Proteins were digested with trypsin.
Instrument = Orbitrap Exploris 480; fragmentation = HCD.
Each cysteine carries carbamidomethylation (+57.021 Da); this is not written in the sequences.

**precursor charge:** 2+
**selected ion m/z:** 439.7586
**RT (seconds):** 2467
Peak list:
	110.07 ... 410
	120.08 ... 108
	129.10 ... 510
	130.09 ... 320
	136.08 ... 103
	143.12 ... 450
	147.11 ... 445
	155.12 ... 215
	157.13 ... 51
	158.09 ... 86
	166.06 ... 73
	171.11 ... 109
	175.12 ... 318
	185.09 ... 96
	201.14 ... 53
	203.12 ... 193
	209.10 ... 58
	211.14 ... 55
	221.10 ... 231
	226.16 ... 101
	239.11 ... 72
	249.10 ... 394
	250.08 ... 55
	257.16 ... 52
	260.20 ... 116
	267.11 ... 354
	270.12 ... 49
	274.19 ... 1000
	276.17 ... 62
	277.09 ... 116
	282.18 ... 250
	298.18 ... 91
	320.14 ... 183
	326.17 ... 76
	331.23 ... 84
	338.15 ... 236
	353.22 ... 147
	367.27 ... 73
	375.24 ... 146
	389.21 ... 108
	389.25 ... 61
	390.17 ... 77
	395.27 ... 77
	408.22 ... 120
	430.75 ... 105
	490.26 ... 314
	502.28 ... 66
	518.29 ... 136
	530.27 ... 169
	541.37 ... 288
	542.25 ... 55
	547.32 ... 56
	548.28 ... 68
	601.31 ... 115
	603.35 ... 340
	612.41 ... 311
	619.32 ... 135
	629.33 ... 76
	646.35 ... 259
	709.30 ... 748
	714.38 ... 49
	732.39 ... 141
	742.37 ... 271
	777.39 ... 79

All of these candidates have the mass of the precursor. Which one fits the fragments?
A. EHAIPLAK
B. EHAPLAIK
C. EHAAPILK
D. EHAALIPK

B fits best.

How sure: secure, 99%
Fragment annotation: 147.11 is y1; 260.20 is y2; 331.23 is y3; 541.37 is y5; 612.41 is y6; 375.24 is y7++; 267.11 is b2; 338.15 is b3; 548.28 is b5; 619.32 is b6; 129.10 is y1-H2O; 130.09 is y1-NH3; 249.10 is b2-H2O; 320.14 is b3-H2O; 530.27 is b5-H2O; 601.31 is b6-H2O; 239.11 is a2; 430.75 is precursor-H2O++; 282.18 is int(APL); 353.22 is int(APLA); 395.27 is int(PLAI); 110.07 is immonium H
Looks chimeric with: M[Oxidation]EITDVR (2+, m/z 440.22): 175.12 is y1; 274.19 is y2; 277.09 is b2; 389.21 is y3; 390.17 is b3; 490.26 is y4; 603.35 is y5; 732.39 is y6